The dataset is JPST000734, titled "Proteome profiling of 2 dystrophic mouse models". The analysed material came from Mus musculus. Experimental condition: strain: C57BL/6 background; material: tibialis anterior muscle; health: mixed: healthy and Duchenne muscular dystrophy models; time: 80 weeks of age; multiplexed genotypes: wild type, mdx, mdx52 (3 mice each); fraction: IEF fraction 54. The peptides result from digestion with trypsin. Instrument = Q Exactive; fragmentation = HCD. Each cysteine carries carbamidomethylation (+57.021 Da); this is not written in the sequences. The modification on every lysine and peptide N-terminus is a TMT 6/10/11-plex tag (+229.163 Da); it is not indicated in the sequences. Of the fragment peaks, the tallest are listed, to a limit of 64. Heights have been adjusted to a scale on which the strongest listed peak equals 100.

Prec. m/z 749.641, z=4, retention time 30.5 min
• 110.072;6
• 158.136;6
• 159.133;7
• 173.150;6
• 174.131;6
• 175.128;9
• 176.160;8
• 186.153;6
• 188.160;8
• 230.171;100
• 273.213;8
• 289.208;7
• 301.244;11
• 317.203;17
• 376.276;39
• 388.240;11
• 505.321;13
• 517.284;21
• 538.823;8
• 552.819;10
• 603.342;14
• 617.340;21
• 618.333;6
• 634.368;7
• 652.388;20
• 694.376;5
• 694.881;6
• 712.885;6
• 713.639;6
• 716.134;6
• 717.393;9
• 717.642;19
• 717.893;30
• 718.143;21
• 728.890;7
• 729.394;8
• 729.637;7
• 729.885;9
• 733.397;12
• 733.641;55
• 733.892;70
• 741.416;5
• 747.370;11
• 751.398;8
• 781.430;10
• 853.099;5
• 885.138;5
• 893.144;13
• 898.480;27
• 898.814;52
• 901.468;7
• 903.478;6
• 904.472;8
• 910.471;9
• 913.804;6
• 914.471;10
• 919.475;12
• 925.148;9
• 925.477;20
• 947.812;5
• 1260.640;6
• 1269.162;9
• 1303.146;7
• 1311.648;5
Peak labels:
376.276,y1 +K
505.321,y2 +E
652.388,y3 +F
781.430,y4 +E
910.471,y5 +E
634.368,y6(2+) +K
317.203,b1 +S
388.240,b2 +A
517.284,b3 +E
618.333,b4 +T
747.370,b5 +E
552.819,b6(2+) +K
617.340,b7(2+) +E
289.208,a1
733.641,p-CH4SO(4+)
230.171,cleaved tag
733.892,p-CH4SO(4+) M+1
Top candidate: SAETEKEM[Dioxidation]ANM[Oxidation]KEEFEK
Match probability: 85%
Also possible: none close
Mods: dioxidation on M8 and oxidation on M11
Formula: C116[13C]16H215N25[15N]4O44S2
Monoisotopic mass: 2994.5337 Da
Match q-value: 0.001
From protein: Myosin-1 (Myh1, Q5SX40)
Species: Mus musculus
Precursor neutral mass: 2994.535 Da